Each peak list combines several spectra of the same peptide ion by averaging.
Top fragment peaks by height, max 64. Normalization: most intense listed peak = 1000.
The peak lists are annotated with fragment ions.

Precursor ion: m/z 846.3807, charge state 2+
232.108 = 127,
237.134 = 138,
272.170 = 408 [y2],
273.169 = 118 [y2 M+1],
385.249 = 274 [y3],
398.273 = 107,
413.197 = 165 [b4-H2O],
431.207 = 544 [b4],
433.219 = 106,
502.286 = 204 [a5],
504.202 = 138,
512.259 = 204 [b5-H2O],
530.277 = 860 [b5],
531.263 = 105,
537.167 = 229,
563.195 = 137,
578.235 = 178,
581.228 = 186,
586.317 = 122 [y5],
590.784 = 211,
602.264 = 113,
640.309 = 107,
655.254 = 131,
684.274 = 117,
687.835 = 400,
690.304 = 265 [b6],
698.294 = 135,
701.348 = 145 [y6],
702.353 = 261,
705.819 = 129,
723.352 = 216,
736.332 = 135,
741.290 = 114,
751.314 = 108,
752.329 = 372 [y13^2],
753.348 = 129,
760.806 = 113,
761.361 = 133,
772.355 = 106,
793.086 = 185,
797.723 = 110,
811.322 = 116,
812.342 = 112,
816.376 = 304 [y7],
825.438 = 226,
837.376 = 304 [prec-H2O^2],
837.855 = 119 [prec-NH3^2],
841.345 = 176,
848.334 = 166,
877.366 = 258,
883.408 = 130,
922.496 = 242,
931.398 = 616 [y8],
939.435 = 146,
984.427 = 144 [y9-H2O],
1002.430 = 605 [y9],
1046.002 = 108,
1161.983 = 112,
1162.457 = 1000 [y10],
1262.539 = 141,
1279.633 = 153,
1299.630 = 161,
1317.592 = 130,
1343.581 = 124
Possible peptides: {"TSIEVC[Carbamidomethyl]ADDDSNIPR": "99%"}
Mods: carbamidomethylation on C6
Theoretical neutral mass: 1690.7468 Da
Stretches of unproven order: T1-S2, I3-E4, S11-N12, P14-R15

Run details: The sample is from Zea mays. The method of fragmentation was CID.